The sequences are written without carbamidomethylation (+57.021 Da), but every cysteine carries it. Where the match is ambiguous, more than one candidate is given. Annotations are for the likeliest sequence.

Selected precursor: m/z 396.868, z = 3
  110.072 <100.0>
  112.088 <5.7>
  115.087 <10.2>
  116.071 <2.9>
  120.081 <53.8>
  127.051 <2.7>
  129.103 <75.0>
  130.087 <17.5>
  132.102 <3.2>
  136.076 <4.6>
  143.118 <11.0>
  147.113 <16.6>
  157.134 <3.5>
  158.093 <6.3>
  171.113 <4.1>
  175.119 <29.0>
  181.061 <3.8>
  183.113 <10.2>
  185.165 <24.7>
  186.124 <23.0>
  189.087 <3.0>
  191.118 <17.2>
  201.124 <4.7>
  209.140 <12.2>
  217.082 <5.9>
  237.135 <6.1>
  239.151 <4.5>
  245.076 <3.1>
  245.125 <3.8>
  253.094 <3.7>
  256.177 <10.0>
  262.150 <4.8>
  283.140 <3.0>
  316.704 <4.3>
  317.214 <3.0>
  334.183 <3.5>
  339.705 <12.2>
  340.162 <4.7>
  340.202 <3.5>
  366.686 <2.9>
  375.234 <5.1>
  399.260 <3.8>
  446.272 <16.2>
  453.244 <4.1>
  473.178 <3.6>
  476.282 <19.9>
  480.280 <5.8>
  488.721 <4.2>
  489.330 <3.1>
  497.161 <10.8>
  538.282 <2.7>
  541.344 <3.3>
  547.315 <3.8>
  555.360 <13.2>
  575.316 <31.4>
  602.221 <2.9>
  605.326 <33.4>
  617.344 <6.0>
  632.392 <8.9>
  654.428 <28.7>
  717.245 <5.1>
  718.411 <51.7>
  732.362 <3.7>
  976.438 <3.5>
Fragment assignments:
mz,ion
147.11,y1 +K
317.21,y3 +GL
480.28,y4 +Y
617.34,y5 +H
732.36,y6 +D
366.69,y6++
976.44,y8 +DE
488.72,y8++
129.10,y1-H2O
130.09,y1-NH3
185.17,a2
473.18,internal-DHYG
497.16,internal-DEDH
110.07,imm(H)
136.08,imm(Y)
Match: VLDEDHYGLK
Estimated confidence: 99%
Monoisotopic mass: 1187.5823 Da
Explained intensity: 35%
Bonds covered: 6 of 9
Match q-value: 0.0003
Organism: Neurospora crassa
Residues whose order the peaks leave open: V1-L2, D3-E4, G8-L9

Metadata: The sample derives from Neurospora crassa. Protein cleavage by trypsin. Analysis was carried out on Q Exactive.